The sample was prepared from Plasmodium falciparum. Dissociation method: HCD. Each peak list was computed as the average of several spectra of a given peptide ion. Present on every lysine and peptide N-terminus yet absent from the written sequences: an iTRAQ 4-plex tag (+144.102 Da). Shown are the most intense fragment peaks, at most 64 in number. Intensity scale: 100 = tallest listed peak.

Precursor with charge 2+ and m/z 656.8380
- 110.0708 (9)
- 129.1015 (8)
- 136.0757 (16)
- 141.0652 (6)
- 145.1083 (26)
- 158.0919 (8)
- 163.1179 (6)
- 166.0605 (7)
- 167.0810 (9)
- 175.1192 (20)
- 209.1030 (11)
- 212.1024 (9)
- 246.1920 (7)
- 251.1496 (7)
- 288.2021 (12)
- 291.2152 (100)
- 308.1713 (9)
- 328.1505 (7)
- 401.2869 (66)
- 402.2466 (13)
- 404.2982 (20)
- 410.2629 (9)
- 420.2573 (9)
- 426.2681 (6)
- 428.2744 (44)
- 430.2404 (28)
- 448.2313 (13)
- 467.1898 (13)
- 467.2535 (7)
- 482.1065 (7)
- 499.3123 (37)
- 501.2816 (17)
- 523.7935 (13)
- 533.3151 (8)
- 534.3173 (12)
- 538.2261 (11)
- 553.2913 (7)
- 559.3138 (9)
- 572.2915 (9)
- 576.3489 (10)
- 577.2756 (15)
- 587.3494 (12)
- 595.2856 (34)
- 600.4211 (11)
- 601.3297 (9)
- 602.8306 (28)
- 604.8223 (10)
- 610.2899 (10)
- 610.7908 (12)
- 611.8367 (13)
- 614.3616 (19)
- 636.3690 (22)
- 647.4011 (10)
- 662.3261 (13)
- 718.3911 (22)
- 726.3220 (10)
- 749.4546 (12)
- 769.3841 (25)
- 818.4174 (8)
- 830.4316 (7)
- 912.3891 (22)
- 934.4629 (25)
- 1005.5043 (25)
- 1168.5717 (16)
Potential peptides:
  YASEMADILR, 99%
Molecular formula: C54[13C]3H93N14[15N]O18S
Theoretical neutral mass: 1311.6615 Da
Explained intensity: 32%
Residues whose order the peaks leave open: S3-E4, A6-D7
Fragment annotation:
y3	401.2869
b4	595.2856
intact tag	145.1083
y8	934.4629
y9	1005.5043
y6	718.3911
b7	912.3891
y1	175.1192
imm Y	136.0757
b4-H2O	577.2756
b3-H2O	448.2313
y5	587.3494
y2	288.2021
b5	726.3220
b1	308.1713
y1-NH3	158.0919